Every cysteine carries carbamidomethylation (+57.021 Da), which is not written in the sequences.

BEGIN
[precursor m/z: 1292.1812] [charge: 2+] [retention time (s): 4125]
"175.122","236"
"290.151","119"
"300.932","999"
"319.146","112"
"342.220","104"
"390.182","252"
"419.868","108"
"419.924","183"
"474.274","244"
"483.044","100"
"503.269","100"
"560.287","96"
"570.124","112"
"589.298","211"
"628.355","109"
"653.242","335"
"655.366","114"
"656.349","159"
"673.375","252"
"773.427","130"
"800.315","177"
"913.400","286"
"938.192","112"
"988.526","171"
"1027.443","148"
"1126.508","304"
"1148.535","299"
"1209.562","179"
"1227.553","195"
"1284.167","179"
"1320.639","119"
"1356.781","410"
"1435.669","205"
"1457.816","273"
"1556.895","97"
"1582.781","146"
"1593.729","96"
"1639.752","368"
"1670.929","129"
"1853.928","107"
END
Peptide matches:
1. [Gln->pyro-Glu]-QSDMAHFLNVTPGAMTNIATIIVR (0.90)
Modifications: cyclisation to pyroglutamate on the N-terminus
Calculated monoisotopic mass: 2582.2985 Da
Share of listed intensity explained: 40%
From protein: MarR family transcriptional regulator (BTBSAS_100013, A0A1D2L726)
Location: 50-73
Organism: Brochothrix thermosphacta
Order not fixed by the main ion series: Q1-H6, P12-V23
Peak annotations:
y1 175.122
internal FLNV 474.274
b6 653.242
b7 800.315
b8 913.400
b9 1027.443
b10 1126.508
b11-H2O 1209.562
b11 1227.553
y13 1356.781
b14-NH3 1435.669
y14 1457.816
y15 1556.895
y16 1670.929

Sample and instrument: Recorded for this sample: material: bacterial cells; medium: meat simulation medium; time: exponential growth phase. Protease for the digest: trypsin. Instrument: Q Exactive HF-X (fragmentation by HCD).